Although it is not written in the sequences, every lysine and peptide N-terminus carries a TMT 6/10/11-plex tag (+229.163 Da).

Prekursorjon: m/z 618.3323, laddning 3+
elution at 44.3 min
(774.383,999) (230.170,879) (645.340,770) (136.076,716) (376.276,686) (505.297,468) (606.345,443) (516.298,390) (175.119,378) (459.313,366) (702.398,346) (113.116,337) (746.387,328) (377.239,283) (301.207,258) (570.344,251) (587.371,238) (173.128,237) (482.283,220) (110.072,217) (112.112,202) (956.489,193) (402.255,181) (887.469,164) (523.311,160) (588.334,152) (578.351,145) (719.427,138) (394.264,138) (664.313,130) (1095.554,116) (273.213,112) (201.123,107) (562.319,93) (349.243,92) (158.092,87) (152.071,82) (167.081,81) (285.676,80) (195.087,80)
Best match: ATNEELSLDQM[+15.9949]K 99%
Calculated mass: 1851.9654 Da
Precursor error: +5.2 ppm
Explained intensity: 58%
From protein: Poly [ADP-ribose] polymerase (KIW84_074439, A0A9D4VTX5)
Taxon: Pisum sativum
Precursor neutral mass: 1851.975 Da
Matched peaks: 774.383 -> b5; 230.170 -> whole tag; 645.340 -> b4; 376.276 -> y1; 505.297 -> y2-H2O; 516.298 -> b3; 459.313 -> y2-CH4SO; 702.398 -> y4-CH4SO; 746.387 -> a5; 301.207 -> b1; 587.371 -> y3-CH4SO; 956.489 -> b7-H2O; 402.255 -> b2; 887.469 -> b6; 523.311 -> y2; 273.213 -> a1

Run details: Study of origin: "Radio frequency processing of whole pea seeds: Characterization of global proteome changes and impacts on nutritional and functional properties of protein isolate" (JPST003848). The sample is from Lathyrus oleraceus subsp. oleraceus. Recorded for this sample: material: seed protein isolate. Cleavage enzyme: trypsin. Precursors were fragmented using HCD; instrument: Q Exactive.